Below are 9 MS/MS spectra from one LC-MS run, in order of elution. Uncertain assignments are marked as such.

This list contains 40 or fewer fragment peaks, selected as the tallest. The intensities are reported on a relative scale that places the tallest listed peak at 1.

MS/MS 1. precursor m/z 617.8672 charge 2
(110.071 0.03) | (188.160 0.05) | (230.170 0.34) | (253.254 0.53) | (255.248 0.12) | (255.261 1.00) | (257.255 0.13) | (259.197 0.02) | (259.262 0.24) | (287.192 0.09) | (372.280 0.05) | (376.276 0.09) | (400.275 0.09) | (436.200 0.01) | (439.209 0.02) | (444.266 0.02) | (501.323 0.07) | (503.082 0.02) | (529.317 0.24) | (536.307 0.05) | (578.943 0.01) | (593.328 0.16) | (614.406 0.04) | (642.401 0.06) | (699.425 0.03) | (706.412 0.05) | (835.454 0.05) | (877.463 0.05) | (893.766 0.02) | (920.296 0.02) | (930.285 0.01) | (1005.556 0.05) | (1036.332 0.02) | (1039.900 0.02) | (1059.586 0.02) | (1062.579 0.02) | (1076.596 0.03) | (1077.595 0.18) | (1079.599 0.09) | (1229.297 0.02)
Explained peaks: 376.276 (y1), 536.307 (y2), 593.328 (y3), 706.412 (y4), 835.454 (y5), 287.192 (b1), 400.275 (b2), 529.317 (b3), 642.401 (b4), 699.425 (b5), 259.197 (a1), 372.280 (a2), 501.323 (a3), 614.406 (a4), 230.170 (intact tag)
Candidate: [TMT6plex]-GLEIGC[Carbamidomethyl]K[TMT6plex] (prob. 99%)

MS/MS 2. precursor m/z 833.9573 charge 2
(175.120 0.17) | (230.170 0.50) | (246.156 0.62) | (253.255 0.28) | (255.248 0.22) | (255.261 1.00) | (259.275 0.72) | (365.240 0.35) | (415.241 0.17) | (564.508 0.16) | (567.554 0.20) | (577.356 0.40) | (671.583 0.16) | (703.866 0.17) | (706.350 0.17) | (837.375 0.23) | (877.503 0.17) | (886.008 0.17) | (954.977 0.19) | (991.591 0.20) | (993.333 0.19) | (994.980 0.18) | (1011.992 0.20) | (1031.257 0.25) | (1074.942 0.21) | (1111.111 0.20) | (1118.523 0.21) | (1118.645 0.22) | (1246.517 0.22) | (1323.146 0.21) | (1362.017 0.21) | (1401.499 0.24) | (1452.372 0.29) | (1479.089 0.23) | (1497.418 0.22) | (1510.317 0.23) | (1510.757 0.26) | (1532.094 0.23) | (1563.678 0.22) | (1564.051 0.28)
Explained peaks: 175.120 (y1), 246.156 (y2), 577.356 (b3), 877.503 (b6), 1118.645 (b8), 365.240 (a1), 230.170 (intact tag)
Candidate: [TMT6plex]-YLAATQLQSTDAR (prob. 60%)

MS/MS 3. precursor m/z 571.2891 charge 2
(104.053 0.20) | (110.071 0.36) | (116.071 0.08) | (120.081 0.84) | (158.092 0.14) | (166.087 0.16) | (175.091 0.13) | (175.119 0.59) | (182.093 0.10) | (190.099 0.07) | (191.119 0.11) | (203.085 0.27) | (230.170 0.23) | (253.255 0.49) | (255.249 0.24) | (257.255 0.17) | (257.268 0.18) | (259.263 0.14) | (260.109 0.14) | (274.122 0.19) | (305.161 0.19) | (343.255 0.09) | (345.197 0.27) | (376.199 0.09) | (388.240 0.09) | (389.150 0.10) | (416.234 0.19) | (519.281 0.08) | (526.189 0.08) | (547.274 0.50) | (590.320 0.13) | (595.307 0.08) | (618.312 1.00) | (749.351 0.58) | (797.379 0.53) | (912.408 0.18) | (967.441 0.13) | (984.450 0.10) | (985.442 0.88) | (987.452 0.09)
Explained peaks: 175.119 (y1), 595.307 (y5), 797.379 (y7), 345.197 (b1), 416.234 (b2), 547.274 (b3), 618.312 (b4), 749.351 (b5), 158.092 (y1-NH3), 305.161 (y2-NH3), 376.199 (y3-NH3), 388.240 (a2), 519.281 (a3), 590.320 (a4), 175.091 (int(AM-CO)), 203.085 (int(AM)), 274.122 (int(AMA)), 104.053 (immonium M), 120.081 (immonium F), 230.170 (intact tag)
Candidate: [TMT6plex]-DAMAMAFR (prob. 98%)

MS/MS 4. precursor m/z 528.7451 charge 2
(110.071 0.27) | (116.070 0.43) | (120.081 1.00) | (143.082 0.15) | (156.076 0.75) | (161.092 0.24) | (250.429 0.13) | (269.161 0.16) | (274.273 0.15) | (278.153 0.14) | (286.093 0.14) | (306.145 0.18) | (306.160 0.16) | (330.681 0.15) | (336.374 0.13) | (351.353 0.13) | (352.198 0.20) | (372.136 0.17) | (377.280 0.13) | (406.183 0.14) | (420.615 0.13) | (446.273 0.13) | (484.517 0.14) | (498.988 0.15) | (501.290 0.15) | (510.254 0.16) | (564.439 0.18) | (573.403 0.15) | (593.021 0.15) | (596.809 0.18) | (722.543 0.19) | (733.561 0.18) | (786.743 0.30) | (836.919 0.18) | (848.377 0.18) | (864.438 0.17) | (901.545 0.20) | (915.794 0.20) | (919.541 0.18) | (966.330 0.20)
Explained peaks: none
Candidate: unassigned

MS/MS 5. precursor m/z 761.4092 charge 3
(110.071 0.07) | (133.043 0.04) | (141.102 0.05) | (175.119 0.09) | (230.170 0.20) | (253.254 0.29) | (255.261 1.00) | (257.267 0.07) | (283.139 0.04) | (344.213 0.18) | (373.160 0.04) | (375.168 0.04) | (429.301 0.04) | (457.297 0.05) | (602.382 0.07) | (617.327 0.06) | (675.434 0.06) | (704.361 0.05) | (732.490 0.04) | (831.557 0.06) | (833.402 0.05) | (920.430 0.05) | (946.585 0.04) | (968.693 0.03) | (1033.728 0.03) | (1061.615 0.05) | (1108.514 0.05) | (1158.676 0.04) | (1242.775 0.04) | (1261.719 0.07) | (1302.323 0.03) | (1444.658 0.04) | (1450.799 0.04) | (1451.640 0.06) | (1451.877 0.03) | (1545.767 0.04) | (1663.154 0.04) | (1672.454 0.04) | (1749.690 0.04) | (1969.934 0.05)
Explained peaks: 175.119 (y1), 732.490 (y4), 831.557 (y5), 946.585 (y6), 1061.615 (y7), 1261.719 (y9), 344.213 (b1), 457.297 (b2), 617.327 (b3), 704.361 (b4), 833.402 (b5), 920.430 (b6), 1108.514 (b8), 1451.640 (b11), 602.382 (y3-NH3), 429.301 (a2), 133.043 (immonium C(cam)), 230.170 (intact tag)
Candidate: [TMT6plex]-NIC[Carbamidomethyl]SESTSIDDVLSK[TMT6plex]R (prob. 99%)

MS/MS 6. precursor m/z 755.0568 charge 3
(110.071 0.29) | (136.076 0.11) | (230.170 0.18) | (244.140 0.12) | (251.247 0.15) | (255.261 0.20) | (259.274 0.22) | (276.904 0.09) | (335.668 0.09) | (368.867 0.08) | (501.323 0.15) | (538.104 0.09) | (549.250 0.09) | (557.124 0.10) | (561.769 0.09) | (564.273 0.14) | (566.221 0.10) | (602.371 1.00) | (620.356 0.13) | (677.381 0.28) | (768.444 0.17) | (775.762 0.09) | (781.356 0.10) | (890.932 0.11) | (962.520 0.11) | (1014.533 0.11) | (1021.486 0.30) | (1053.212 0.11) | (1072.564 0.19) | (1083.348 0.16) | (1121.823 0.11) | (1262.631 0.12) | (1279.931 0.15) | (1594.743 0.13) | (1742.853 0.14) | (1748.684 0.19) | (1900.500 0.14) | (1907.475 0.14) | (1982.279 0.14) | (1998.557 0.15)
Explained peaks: 564.273 (y6), 1021.486 (y10), 1262.631 (y13), 501.323 (b3), 602.371 (b4), 1072.564 (b9), 244.140 (y2-H2O), 230.170 (intact tag)
Candidate: [TMT6plex]-VTATPC[Carbamidomethyl]AAAAVSQEITSGGSR (prob. 90%)

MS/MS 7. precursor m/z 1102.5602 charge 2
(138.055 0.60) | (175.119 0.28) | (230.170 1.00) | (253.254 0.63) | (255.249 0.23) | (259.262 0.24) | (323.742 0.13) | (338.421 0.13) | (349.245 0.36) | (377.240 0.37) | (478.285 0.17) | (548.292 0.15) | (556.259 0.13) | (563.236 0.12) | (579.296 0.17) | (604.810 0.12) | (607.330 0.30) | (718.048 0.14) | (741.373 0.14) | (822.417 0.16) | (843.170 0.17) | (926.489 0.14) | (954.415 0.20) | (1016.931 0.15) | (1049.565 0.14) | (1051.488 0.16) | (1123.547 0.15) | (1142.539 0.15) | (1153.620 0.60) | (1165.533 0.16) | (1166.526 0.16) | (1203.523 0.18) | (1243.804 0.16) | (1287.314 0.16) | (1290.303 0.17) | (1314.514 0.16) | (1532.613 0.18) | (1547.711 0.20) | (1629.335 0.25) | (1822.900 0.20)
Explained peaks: 175.119 (y1), 926.489 (y8), 1153.620 (y10), 377.240 (b1), 478.285 (b2), 607.330 (b3), 822.417 (b5), 1051.488 (b7), 1165.533 (b8), 349.245 (a1), 230.170 (intact tag), 1166.526 (b8 iso1)
Candidate: [TMT6plex]-FTESQNDNILYVTSSTR (prob. 95%)

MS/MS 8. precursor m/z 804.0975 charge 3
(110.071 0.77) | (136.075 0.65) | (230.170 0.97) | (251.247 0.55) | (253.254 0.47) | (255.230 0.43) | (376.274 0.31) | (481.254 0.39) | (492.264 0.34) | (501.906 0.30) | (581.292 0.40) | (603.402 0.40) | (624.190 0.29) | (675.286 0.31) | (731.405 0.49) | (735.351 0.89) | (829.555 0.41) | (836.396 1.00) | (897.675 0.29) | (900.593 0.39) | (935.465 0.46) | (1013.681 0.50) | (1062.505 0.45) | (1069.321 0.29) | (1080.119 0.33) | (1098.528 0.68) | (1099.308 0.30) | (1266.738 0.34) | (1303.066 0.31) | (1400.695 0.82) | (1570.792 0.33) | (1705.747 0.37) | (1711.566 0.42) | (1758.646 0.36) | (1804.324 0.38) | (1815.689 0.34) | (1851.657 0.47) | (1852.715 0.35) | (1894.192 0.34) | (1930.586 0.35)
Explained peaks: 376.274 (y1), 603.402 (y3), 492.264 (b2), 735.351 (b4), 836.396 (b5), 935.465 (b6), 1098.528 (b7), 136.075 (immonium Y), 230.170 (intact tag)
Candidate: [TMT6plex]-FDQDTVYPGNEVNVNLK[TMT6plex] (prob. 90%)

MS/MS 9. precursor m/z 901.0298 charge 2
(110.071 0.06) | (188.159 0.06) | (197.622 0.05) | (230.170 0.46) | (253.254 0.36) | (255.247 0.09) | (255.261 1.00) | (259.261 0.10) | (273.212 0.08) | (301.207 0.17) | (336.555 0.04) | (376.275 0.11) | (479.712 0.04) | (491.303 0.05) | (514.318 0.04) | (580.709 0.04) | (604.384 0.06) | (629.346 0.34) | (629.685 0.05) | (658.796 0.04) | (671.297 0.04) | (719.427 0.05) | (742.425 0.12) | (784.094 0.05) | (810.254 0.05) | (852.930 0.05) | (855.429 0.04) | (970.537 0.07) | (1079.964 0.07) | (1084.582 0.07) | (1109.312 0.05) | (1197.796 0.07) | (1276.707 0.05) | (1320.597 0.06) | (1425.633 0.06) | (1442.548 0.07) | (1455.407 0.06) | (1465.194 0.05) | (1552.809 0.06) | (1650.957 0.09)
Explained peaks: 376.275 (y1), 491.303 (y2), 604.384 (y3), 301.207 (b1), 514.318 (b3), 629.346 (b4), 742.425 (b5), 970.537 (b7), 1084.582 (b8), 273.212 (a1), 230.170 (intact tag)
Candidate: [TMT6plex]-AVNDLVENILDK[TMT6plex] (prob. 99%)

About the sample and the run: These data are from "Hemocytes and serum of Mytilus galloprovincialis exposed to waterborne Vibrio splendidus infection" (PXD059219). This one is from Mytilus galloprovincialis. The peptides come from proteins digested with trypsin. Acquisition instrument: LTQ Orbitrap Elite.